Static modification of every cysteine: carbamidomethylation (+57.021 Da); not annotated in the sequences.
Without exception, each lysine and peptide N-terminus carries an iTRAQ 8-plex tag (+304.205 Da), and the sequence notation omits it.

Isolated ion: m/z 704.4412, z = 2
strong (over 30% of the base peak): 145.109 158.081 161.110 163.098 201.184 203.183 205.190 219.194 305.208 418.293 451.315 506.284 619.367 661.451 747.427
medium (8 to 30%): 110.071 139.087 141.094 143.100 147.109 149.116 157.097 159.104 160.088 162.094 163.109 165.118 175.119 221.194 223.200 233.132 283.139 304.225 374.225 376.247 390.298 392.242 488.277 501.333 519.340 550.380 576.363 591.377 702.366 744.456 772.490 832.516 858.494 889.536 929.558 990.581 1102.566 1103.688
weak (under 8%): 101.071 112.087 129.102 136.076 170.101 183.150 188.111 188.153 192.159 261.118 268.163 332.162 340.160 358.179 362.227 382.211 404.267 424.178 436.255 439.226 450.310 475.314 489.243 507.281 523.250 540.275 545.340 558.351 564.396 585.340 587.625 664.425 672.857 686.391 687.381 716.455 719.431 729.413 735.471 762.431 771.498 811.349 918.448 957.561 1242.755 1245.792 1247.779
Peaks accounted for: 451.315 is y1 | 550.380 is y2 | 664.425 is y3 | 832.516 is y5 | 889.536 is y6 | 990.581 is y7 | 418.293 is b1 | 519.340 is b2 | 576.363 is b3 | 744.456 is b5 | 858.494 is b6 | 957.561 is b7 | 501.333 is b2-H2O | 558.351 is b3-H2O | 390.298 is a1 | 716.455 is a5 | 305.208 is cleaved tag
Leading candidate: ITGPANVK (confidence 99%)
PTMs: only the fixed ones
Formula: C49[13C]14H110N16[15N]2O17
Theoretical neutral mass: 1406.8707 Da
Share of listed intensity explained: 21%
Protein: CRAL-TRIO domain-containing protein (PHATRDRAFT_42504, B7FRI5)
Protein positions: 417-424
Species: Phaeodactylum tricornutum
Order not shown by the fragments: P4-A5

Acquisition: Sample from Phaeodactylum tricornutum. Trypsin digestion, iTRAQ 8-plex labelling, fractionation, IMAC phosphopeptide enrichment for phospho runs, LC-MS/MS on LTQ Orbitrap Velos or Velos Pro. Recorded for this sample: material: cells. Enzyme used for proteolysis: trypsin. Instrument | LTQ Orbitrap Velos.